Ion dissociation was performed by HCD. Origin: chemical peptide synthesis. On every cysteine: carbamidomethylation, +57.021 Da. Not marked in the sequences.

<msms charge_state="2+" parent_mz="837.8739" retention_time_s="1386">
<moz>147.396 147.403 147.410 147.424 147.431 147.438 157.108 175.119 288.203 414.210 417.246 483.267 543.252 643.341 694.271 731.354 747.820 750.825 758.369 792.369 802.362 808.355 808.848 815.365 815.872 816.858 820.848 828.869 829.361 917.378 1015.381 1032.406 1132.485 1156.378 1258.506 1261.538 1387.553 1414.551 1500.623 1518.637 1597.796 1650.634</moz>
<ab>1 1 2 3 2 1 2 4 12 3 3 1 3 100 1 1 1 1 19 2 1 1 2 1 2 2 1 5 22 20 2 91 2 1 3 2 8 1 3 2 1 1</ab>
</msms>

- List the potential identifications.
  1. RQEEVCDDPEELR - 0.99

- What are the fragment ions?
  157.108 y1-H2O
175.119 y1
288.203 y2
414.210 b3
417.246 y3
543.252 b4
643.341 y5
694.271 b11++
750.825 b12++
758.369 y6
828.869 p-H2O++
829.361 p-NH3++
917.378 b7
1015.381 b8-NH3
1032.406 b8
1132.485 y9
1258.506 b10
1261.538 y10
1387.553 b11
1500.623 b12
1518.637 y12

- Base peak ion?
  Assignment for m/z 643.341: y5, i.e. the last 5 residues (PEELR), charge 1+.

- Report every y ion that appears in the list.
  y1, y2, y3, y5, y6, y9, y10 and y12.

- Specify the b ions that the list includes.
  b3, b4, b7, b8, b10, b11 and b12.